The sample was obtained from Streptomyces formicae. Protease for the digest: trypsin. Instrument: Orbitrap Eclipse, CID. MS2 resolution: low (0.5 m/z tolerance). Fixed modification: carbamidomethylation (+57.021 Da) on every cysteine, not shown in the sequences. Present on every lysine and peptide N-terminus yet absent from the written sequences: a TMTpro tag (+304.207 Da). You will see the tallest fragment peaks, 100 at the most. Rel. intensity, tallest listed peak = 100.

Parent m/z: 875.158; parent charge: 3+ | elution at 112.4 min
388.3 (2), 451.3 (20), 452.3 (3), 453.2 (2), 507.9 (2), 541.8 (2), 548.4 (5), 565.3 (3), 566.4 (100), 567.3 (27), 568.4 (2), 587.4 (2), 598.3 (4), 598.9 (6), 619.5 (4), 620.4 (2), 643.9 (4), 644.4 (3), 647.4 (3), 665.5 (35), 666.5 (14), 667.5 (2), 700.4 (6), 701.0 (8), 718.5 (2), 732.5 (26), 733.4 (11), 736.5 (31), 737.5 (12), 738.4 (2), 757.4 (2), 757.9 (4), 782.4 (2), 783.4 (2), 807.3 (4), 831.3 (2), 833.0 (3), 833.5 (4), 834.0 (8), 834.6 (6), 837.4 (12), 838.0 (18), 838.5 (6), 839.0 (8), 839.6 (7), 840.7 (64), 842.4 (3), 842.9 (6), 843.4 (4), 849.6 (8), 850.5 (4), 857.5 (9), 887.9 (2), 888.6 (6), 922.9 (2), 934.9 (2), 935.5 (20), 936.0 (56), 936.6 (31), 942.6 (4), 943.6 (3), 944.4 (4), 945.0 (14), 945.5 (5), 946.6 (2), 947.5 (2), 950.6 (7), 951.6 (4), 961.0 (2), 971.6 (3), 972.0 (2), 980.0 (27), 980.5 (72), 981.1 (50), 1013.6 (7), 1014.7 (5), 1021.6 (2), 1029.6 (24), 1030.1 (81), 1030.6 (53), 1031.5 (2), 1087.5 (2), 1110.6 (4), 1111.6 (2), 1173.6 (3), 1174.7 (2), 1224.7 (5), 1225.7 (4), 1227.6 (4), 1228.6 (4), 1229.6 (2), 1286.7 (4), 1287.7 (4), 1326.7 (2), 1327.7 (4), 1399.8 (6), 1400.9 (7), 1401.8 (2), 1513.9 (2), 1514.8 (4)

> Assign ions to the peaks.
y_1 +K (451.3), y_2 +D (566.4), y_3 +V (665.5), y_4 +A (736.5), y_5 +L (849.6), y_6 +T (950.6), y_7 +C (1110.6), y_8 +N (1224.7), b_3 +GAW (619.5), b_4 +L (732.5), b_6 +PL (942.6), b_7 +A (1013.6), b_8 +C (1173.6), b_9 +I (1286.7), b_9(2+) (643.9), b_10 +L (1399.8), b_10(2+) (700.4), b_11 +N (1513.9), b_12(2+) +C (837.4), b_14(2+) +TL (945.0), b_15(2+) +A (980.5), b_16(2+) +V (1029.6), y_2-18 (548.4), y_3-18 (647.4), y_4-18 (718.5), b_14-18(2+) (935.5), y_1 M+1 (452.3), y_2 M+1 (567.3), b_3 M+1 (620.4), y_3 M+1 (666.5), b_4 M+1 (733.4), y_4 M+1 (737.5), y_5 M+1 (850.5), b_6 M+1 (943.6), y_6 M+1 (951.6), b_7 M+1 (1014.7), y_7 M+1 (1111.6), b_8 M+1 (1174.7), y_8 M+1 (1225.7), b_9 M+1 (1287.7)

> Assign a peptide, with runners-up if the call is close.
GAWLPLACILNCTLAVDK, probability 99%

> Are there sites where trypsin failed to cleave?
It has none.

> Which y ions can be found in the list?
y1, y2, y3, y4, y5, y6, y7 and y8.